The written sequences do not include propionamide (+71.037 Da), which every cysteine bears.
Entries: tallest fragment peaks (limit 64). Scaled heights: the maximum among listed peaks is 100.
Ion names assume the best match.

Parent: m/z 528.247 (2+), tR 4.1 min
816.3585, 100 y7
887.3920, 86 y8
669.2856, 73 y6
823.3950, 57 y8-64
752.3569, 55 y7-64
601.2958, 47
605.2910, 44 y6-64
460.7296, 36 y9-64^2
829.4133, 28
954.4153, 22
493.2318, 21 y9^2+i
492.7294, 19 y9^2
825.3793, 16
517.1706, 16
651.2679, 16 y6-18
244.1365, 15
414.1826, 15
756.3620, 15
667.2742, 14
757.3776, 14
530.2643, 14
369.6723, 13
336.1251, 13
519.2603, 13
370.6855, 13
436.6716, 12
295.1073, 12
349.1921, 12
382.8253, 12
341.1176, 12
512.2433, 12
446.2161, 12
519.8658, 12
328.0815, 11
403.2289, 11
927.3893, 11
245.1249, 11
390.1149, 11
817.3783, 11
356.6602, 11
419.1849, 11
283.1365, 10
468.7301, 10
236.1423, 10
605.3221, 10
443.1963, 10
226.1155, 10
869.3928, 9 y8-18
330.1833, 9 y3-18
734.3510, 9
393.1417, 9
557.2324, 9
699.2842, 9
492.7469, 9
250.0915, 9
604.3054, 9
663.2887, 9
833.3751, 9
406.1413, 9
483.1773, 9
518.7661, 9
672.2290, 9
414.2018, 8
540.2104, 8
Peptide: APAFSSM(ox)SNK - leaning, 80%

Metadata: Species sampled: Homo sapiens. Sample conditions: material: cerebral cortex; clinical group: Alzheimer disease; extract: sarkosyl-insoluble fraction. Cleavage enzyme: trypsin. Acquired on timsTOF Pro.